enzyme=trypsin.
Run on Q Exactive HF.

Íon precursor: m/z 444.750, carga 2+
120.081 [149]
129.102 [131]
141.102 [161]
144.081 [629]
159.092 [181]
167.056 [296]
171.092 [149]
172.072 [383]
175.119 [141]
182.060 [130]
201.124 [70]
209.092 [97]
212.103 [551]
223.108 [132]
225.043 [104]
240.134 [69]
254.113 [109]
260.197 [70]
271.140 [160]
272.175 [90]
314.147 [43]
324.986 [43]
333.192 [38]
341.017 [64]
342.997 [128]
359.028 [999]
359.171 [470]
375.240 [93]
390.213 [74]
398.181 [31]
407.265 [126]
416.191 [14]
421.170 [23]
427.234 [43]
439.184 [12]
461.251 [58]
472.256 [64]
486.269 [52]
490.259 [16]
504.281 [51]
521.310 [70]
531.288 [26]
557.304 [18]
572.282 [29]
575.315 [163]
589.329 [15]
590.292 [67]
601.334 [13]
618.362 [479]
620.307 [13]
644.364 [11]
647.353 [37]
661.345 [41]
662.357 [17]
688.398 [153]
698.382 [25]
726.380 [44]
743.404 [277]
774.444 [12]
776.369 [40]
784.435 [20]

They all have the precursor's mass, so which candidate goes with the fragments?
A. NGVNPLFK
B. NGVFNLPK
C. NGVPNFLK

The peptide is NGVPNFLK (C).

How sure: 99%
Labelled peaks: 618.362: y(5), 359.171: int(PNF), 172.072: b(2), 271.140: b(3), 120.081: imm. F, 129.102: y(1)-H2O, 407.265: y(3), 254.113: b(3)-NH3, 260.197: y(2), 521.310: y(4), 472.256: int(PNFL), 504.281: y(4)-NH3, 601.334: y(5)-NH3, 774.444: y(7)